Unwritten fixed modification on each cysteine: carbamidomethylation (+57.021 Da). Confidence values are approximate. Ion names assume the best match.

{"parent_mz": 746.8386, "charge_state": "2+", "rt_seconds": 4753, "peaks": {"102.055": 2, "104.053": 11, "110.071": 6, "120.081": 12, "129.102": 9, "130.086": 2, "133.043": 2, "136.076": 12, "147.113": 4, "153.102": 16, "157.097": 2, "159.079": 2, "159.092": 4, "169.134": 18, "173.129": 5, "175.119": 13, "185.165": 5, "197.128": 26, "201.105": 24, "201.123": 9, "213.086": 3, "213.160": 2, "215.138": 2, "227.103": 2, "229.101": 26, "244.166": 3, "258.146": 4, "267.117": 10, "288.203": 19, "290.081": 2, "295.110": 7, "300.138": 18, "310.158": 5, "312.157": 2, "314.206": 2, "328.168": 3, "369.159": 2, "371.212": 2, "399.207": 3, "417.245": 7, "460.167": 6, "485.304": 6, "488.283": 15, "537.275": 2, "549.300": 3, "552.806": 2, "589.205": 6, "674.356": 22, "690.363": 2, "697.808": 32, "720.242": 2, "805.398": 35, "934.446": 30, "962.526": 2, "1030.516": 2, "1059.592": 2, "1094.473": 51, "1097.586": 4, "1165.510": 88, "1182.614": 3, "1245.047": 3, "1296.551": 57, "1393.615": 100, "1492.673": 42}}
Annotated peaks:
  175.119 y1 +R
  288.203 y2 +L
  417.245 y3 +E
  488.283 y4 +A
  674.356 y5 +W
  805.398 y6 +M
  934.446 y7 +E
  1094.473 y8 +C
  1165.510 y9 +A
  1296.551 y10 +M
  1393.615 y11 +P
  197.128 b2 +VP
  328.168 b3 +M
  399.207 b4 +A
  310.158 b3-H2O
  169.134 a2
  371.212 a4
  1492.673 precursor
  201.105 int(PM-CO)
  229.101 int(PM)
  290.081 int(CE)
  300.138 int(PMA)
  460.167 int(PMAC)
  102.055 imm(E)
  104.053 imm(M)
  133.043 imm(C(cam))
  159.092 imm(W)
Best candidate: VPMACEMWAELR
Probability: 0.99
Modified residues: only the fixed ones; Elemental formula: C64H101N17O18S3; Monoisotopic mass: 1491.6673 Da; Share of listed intensity explained: 77%; Bond coverage: 11 of 11; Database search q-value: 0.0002

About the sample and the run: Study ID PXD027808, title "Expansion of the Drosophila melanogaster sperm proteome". Source species: Drosophila melanogaster. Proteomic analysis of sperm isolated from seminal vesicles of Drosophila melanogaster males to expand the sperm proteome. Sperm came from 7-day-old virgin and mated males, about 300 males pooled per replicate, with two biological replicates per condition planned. Experimental condition: strain: w1118; material: sperm from seminal vesicles; time: 7 days old; medium: cornmeal medium. Proteins were proteolysed with trypsin. Data acquired on Q Exactive.